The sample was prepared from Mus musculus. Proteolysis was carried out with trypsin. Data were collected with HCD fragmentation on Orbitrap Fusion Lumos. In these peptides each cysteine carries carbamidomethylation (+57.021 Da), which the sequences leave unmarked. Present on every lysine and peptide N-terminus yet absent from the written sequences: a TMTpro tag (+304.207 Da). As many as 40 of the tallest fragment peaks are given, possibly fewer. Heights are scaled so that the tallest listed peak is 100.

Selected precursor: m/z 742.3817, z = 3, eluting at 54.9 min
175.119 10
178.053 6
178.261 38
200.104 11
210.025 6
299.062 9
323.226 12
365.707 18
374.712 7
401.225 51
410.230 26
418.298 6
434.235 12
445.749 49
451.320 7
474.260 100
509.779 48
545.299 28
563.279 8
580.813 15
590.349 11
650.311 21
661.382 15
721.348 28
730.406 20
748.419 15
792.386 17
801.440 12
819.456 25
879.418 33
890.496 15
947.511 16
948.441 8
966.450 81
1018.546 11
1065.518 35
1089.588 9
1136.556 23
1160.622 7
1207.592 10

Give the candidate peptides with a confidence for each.
LGDASAAGAAAVSSAASETGTR (0.99)

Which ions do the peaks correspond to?
y1	175.119
y4	434.235
y5	563.279
y6	650.311
y7	721.348
y8	792.386
y9	879.418
y10	966.450
y11	1065.518
y12	1136.556
y13	1207.592
b1	418.298
b3	590.349
b4	661.382
b5	748.419
b6	819.456
b7	890.496
b8	947.511
b9	1018.546
b10	1089.588
b11	1160.622
y10-H2O	948.441
b5-H2O	730.406
b6-H2O	801.440
AAG internal	200.104

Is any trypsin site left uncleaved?
Zero.